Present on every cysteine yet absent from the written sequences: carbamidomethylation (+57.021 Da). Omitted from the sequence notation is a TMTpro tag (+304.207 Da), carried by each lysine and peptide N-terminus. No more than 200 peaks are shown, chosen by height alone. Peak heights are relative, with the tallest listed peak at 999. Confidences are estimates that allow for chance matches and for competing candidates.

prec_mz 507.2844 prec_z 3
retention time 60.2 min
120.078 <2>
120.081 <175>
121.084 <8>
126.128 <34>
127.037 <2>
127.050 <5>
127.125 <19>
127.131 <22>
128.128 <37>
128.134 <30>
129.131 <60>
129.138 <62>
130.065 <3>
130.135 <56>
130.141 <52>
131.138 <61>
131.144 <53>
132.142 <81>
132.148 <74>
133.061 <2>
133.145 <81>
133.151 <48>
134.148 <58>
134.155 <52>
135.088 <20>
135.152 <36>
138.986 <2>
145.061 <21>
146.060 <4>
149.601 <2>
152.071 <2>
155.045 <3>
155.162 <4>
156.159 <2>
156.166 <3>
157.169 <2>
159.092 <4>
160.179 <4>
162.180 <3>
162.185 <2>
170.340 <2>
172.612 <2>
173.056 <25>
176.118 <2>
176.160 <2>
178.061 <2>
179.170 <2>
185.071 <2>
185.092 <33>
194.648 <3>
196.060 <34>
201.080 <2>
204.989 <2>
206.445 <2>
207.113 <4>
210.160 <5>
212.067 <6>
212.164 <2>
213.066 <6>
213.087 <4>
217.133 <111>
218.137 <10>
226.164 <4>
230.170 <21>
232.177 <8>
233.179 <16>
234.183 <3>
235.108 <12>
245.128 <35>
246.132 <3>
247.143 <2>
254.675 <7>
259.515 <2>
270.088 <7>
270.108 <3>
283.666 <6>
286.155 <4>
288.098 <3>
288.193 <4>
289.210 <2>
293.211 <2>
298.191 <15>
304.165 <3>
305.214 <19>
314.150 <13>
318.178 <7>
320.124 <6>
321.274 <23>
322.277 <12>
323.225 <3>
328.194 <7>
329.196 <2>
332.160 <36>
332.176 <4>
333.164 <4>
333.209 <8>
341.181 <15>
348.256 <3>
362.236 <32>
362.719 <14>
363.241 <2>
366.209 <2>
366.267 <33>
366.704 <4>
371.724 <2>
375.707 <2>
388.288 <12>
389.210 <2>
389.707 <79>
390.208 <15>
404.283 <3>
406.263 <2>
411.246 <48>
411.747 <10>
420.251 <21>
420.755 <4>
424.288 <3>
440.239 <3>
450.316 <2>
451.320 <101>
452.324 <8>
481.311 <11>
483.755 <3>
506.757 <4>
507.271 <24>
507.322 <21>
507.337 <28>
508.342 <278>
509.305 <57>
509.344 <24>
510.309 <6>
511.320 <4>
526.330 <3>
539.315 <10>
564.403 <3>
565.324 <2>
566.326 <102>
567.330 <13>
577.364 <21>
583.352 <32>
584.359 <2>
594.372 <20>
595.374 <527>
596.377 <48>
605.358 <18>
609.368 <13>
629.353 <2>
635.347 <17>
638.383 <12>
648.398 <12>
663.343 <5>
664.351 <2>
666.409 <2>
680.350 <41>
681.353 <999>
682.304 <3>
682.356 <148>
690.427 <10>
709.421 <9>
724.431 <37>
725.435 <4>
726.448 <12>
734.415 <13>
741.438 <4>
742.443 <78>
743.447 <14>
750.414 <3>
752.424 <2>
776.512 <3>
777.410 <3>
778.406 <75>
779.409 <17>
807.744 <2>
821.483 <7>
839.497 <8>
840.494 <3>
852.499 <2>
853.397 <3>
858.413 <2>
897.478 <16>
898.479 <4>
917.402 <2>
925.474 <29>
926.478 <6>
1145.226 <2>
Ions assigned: 451.320 is y1, 226.164 is y1^2, 254.675 is y2^2, 595.374 is y3, 298.191 is y3^2, 742.443 is y4, 371.724 is y4^2, 839.497 is y5, 420.251 is y5^2, 362.236 is b1, 509.305 is b2, 566.326 is b3, 681.353 is b4, 778.406 is b5, 925.474 is b6, 577.364 is y3-H2O, 724.431 is y4-H2O, 362.719 is y4-H2O^2, 821.483 is y5-H2O, 411.246 is y5-H2O^2, 663.343 is b4-H2O, 481.311 is a2, 750.414 is a5, 897.478 is a6, 127.050 is int. SG-H2O, 145.061 is int. SG, 173.056 is int. GD, 185.092 is int. DP-CO, 207.113 is int. FS-CO, 213.087 is int. DP, 217.133 is int. PF-CO, 235.108 is int. FS, 245.128 is int. PF, 270.108 is int. GDP, 314.150 is int. PFS-H2O, 320.124 is int. FGD, 332.160 is int. PFS, 120.081 is immonium F, 305.214 is whole tag, 126.128 is tag reporter, 127.125 is tag reporter, 127.131 is tag reporter, 128.128 is tag reporter, 128.134 is tag reporter, 129.131 is tag reporter, 129.138 is tag reporter, 130.135 is tag reporter, 130.141 is tag reporter, 131.138 is tag reporter, 131.144 is tag reporter, 132.142 is tag reporter, 132.148 is tag reporter, 133.145 is tag reporter, 133.151 is tag reporter, 134.148 is tag reporter, 134.155 is tag reporter, 135.152 is tag reporter, 121.084 is immonium F+i, 218.137 is int. PF-CO+i, 246.132 is int. PF+i, 333.164 is int. PFS+i, 363.241 is b1+i, 411.747 is y5-H2O^2+i, 420.755 is y5^2+i, 452.324 is y1+i, 510.309 is b2+i, 567.330 is b3+i, 596.377 is y3+i, 664.351 is b4-H2O+i, 682.356 is b4+i, 725.435 is y4-H2O+i, 743.447 is y4+i, 779.409 is b5+i, 840.494 is y5+i, 898.479 is a6+i, 926.478 is b6+i
Top candidate: GFGDPFSGK 0.99
Formula: C58[13C]14H108N12[15N]4O19
Calculated monoisotopic mass: 1518.8328 Da
Intensity explained: 78%
Bond coverage: 8 of 8
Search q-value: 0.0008
Source protein: Epidermal growth factor receptor substrate 15-like 1 (Eps15l1, Q60902)
Protein positions: 828-836
Protein's organism: Mus musculus
Stretches of unproven order: none

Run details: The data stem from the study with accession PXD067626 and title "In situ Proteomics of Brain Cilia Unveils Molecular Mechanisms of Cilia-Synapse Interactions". Derived from Mus musculus. Experimental condition: extract: streptavidin-enriched biotinylated proteins; fraction: fraction 9. The peptides come from proteins digested with trypsin. Peptides were fragmented with HCD.